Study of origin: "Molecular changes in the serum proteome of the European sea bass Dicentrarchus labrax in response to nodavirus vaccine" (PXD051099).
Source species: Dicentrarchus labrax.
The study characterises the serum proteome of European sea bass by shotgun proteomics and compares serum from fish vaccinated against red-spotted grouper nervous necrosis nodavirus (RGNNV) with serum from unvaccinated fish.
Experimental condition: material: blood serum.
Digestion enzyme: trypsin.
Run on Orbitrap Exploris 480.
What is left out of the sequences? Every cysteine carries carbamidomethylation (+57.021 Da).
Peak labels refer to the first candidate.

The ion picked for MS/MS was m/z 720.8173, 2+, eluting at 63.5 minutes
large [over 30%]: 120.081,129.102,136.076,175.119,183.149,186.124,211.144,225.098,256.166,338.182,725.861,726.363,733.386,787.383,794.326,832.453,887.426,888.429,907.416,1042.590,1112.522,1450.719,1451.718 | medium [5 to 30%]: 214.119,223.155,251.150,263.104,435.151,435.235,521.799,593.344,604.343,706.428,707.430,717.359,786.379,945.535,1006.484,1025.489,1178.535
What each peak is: y1 +R at 175.119, y3 +YP at 435.235, y6 +DED at 794.326, y7 +L at 907.416, y8 +V at 1006.484, y10 +GD at 1178.535, b2 +FD at 263.104, b4 +GD at 435.151, imm(F) at 120.081, imm(Y) at 136.076
Interpretation: FDGDVLDEDYPR
How sure: 99%
Alternative assignments: none
PTMs: none; Elemental formula: C63H89N15O24; Precursor mass error: -0.3 ppm; Bond coverage: 6 of 11; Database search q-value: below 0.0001; Organism: Dicentrarchus labrax; Order not shown by the fragments: F1-D2, G3-D4, D7-D9, Y10-P11